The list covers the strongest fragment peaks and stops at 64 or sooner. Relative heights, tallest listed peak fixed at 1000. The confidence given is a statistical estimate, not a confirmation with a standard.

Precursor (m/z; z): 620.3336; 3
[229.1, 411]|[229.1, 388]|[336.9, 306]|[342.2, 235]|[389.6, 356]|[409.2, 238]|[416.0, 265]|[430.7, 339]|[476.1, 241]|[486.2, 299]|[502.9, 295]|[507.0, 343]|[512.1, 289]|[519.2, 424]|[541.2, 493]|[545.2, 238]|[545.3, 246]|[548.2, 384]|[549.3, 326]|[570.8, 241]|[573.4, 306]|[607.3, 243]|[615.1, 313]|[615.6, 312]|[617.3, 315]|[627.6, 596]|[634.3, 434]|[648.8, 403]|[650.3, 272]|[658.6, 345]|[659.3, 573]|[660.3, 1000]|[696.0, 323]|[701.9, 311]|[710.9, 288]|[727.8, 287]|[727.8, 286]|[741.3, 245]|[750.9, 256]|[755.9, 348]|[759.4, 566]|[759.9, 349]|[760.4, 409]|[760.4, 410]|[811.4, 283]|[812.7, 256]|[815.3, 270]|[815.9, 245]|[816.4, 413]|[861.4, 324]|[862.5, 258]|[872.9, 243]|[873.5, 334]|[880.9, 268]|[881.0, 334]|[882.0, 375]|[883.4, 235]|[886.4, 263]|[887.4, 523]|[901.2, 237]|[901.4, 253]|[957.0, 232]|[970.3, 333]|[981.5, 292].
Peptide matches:
1) VEIPHFYLTVDVAVEK: 99%
Modified residues: none; Chemical formula: C88H135N19O25; Theoretical neutral mass: 1857.9877 Da; Precursor error: -4.7 ppm; Matched intensity: 23%; Bond coverage: 9 of 15; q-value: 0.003; Protein: dihydrolipoyllysine-residue acetyltransferase (Q6KCM0); Observed mass: 1857.979 Da; Residues the ladder does not order: H5-Y7, V12-K16
Assignments: 545.3 is y5 | 660.3 is y6 | 759.4 is y7 | 430.7 is y8^2 | 710.9 is y12^2 | 759.9 is y13^2 | 816.4 is y14^2 | 881.0 is y15^2 | 229.1 is b2 | 342.2 is b3 | 886.4 is b7 | 741.3 is y7-H2O | 981.5 is b8-H2O

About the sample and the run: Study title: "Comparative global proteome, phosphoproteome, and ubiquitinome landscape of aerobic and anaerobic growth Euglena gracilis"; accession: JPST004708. Material from Euglena gracilis was analysed. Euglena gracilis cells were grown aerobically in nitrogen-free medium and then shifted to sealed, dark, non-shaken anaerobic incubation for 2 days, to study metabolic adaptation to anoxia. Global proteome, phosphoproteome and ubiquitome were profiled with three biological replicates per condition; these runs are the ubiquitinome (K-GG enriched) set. Digestion protease: trypsin. Fragments were measured at unit resolution, so match them within 0.5 m/z.